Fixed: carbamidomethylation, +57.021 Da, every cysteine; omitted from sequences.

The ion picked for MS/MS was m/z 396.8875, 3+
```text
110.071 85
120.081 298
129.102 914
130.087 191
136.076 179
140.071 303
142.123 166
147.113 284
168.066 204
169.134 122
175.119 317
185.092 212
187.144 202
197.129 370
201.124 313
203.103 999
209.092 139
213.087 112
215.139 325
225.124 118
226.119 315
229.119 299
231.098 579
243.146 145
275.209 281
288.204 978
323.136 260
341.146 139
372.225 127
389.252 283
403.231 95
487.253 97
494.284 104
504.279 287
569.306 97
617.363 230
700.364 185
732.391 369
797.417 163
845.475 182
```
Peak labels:
  147.113 y1 +K
  275.209 y2 +K
  504.279 y4 +ND
  617.363 y5 +L
  732.391 y6 +D
  845.475 y7 +L
  215.139 b2 +IT
  129.102 y1-H2O
  130.087 y1-NH3
  372.225 y3-H2O
  487.253 y4-NH3
  197.129 b2-H2O
  187.144 a2
Candidate: ITELDLNDKK, 99%
Mods: none
Molecular formula: C51H89N13O19
Calculated monoisotopic mass: 1187.6398 Da
Cleavages seen: 7 of 9
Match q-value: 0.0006
Protein match: 4-hydroxy-3-methylbut-2-enyl diphosphate reductase (ispH, A0A3P1VKD2)
Observed mass: 1187.641 Da

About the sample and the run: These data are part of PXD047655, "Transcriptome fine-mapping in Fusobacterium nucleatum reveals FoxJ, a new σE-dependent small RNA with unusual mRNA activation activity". Source species: Fusobacterium nucleatum subsp. nucleatum ATCC 23726. Protein cleavage by trypsin. Fragmentation was carried out by HCD, with Orbitrap Fusion as the instrument.